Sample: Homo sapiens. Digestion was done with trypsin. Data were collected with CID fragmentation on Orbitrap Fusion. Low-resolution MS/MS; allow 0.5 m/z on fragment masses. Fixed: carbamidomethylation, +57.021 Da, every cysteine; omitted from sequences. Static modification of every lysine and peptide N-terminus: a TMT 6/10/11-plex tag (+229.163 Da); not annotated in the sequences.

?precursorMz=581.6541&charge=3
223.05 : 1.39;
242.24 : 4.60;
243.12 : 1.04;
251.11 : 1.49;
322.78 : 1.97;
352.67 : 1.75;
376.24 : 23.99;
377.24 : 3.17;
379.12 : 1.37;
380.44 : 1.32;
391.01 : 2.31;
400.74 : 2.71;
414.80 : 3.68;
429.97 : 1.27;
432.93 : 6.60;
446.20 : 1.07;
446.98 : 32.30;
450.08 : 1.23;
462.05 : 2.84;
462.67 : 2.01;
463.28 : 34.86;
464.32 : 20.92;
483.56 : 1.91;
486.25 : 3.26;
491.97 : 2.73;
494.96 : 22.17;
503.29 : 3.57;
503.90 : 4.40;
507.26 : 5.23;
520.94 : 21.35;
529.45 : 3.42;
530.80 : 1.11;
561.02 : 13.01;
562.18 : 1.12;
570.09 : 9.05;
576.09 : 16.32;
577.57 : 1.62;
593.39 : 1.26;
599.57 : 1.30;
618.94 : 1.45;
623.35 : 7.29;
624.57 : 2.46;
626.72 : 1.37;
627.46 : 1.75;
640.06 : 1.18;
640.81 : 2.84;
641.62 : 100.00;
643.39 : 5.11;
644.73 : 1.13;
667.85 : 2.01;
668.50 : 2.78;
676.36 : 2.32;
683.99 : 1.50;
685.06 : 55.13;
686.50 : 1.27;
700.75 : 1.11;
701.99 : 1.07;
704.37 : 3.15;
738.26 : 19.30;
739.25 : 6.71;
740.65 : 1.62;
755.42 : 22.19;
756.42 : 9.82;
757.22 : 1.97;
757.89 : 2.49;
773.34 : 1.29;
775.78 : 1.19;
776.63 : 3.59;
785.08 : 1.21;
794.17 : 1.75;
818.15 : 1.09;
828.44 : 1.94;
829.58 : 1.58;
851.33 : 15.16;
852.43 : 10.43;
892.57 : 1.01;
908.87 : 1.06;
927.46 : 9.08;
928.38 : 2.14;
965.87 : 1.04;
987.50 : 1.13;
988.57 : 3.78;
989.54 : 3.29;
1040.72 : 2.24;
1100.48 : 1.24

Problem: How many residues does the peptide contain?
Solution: Length: 12 residues.

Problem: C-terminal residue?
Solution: Arginine, symbol R.

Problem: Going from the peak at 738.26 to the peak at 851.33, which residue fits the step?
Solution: Spacing 113.07 -> leucine or isoleucine (L/I), residue mass 113.08.

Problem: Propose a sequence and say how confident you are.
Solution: {"IWIIHLDMTSER": "99%"}

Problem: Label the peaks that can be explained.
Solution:
b5^2+: 446.98
b4: 755.42
y8^2+: 494.96
y6: 738.26
y7: 851.33
b7^2+: 561.02
y7 isotope: 852.43
b4 isotope: 756.42
y5: 623.35
y6 isotope: 739.25
b6^2+: 503.29
b9-H2O^2+: 667.85

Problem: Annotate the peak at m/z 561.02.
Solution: The annotation at m/z 561.02 is b7^2+, which stands for the first 7 residues (IWIIHLD), charge 2+.

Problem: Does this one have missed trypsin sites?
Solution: The peptide contains none.

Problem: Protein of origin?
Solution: MTRF1L release factor glutamine methyltransferase (HEMK1, Q9Y5R4), residues 212 to 223.

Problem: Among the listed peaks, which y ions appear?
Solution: y5, y6, y7 and y8.